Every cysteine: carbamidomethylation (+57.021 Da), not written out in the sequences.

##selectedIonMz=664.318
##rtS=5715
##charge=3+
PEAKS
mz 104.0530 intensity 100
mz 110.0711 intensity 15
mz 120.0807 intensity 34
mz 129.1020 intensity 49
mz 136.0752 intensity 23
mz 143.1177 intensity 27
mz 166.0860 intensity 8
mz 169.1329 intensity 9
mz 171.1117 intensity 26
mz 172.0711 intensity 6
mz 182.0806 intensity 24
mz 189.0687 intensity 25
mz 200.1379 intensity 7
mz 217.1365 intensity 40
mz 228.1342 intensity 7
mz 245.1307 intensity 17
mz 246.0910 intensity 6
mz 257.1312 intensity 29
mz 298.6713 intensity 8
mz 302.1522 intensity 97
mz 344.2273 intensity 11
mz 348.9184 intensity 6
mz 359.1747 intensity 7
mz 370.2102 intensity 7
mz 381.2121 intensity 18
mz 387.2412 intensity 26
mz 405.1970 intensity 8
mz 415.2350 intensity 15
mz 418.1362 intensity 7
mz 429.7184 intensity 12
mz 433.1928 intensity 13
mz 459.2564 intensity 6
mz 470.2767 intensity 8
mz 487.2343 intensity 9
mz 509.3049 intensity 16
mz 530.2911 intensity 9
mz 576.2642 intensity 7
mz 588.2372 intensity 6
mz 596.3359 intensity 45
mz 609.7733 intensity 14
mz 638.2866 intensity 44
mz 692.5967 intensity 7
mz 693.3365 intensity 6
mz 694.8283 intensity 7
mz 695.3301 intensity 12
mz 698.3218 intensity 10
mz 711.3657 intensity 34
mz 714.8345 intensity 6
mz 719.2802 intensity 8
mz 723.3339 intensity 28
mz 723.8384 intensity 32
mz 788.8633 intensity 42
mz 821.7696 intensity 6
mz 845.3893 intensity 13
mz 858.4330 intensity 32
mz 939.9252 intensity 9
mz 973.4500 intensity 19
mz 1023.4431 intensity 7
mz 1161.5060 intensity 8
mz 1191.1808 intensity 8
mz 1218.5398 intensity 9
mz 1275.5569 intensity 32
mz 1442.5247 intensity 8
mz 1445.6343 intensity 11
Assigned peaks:
104.0530: imm M
302.1522: b(3)
596.3359: y(5)
638.2866: y(12)++
788.8633: y(15)++
217.1365: MI-CO internal
120.0807: imm F
711.3657: y(6)
1275.5569: y(12)
723.8384: y(14)++ isotope
858.4330: y(7)
723.3339: y(14)++
143.1177: a(2)
387.2412: a(4)
171.1117: b(2)
189.0687: GM internal
182.0806: y(1)
136.0752: imm Y
973.4500: y(8)
381.2121: y(3)
245.1307: MI internal
509.3049: y(4)
415.2350: b(4)
609.7733: y(11)++
845.3893: y(16)++
433.1928: GMIM internal
429.7184: y(7)++
344.2273: SKK internal
487.2343: y(8)++
1218.5398: y(11)
298.6713: y(5)++
1161.5060: y(10)
200.1379: KA internal
694.8283: y(13)++
228.1342: GLG internal
359.1747: MGLG internal
459.2564: DSKK internal
246.0910: GGM internal
714.8345: y(14)-NH3++
172.0711: GGG internal
Assignment: LGMIMGLGGGMDFDSKKAY (99%)
Mods: none | Elemental formula: C87H139N21O26S3 | Calculated mass: 1989.9362 Da | Share of listed intensity explained: 78% | Bonds covered: 15 of 18 | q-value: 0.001 | Protein: NAD-dependent protein deacetylase sirtuin-2 (SIRT2, Q8IXJ6) | Measured neutral mass: 1989.932 Da | Stretches of unproven order: L1-G2, G10-M11, K17-A18

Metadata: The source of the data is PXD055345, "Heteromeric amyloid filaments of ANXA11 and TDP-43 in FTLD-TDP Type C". Source organism: Homo sapiens. The sample: material: prefrontal cortex, sarkosyl-insoluble filament extract; clinical group: FTLD-TDP type C; extract: sarkosyl-insoluble, chymotrypsin digest; fraction: 5. Digestion of the proteins employed chymotrypsin. Instrument = Q Exactive Plus; fragmentation = HCD.